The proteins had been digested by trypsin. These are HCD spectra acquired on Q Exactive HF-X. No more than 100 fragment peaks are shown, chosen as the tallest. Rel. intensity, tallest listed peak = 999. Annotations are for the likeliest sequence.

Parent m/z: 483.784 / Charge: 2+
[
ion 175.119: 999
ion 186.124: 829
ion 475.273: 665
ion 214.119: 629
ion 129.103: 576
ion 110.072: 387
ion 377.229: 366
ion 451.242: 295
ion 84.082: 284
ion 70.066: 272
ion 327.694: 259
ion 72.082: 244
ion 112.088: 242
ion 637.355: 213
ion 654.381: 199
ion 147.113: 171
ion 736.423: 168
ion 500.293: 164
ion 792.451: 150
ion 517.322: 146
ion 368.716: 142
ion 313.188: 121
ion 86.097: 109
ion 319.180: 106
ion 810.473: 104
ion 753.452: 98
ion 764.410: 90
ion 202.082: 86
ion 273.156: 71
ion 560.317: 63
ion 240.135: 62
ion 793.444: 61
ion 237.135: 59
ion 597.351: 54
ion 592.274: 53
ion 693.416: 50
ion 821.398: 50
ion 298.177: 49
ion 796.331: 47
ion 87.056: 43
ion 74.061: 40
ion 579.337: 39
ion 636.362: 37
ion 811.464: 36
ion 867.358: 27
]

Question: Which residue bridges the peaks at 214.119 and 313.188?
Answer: They sit 99.069 apart, and that matches valine (V) (residue mass 99.068).

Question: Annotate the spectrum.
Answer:
m/z 175.119: y1+ +R
m/z 517.322: y4+ +SVR
m/z 654.381: y5+ +H
m/z 327.694: y5++
m/z 753.452: y6+ +V
m/z 377.229: y6++
m/z 214.119: b2+ +NV
m/z 313.188: b3+ +V
m/z 792.451: b7+
m/z 500.293: y4-NH3+
m/z 637.355: y5-NH3+
m/z 319.180: y5-NH3++
m/z 736.423: y6-NH3+
m/z 368.716: y6-NH3++
m/z 87.056: a1+
m/z 186.124: a2+
m/z 475.273: prec-NH3++
m/z 237.135: VH internal
m/z 72.082: V immonium
m/z 110.072: H immonium
m/z 112.088: R-NH3 immonium

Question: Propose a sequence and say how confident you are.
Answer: NVVHSVRR
Confidence: probable, 95%
Other contenders: none in contention

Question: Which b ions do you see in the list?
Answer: b2, b3 and b7.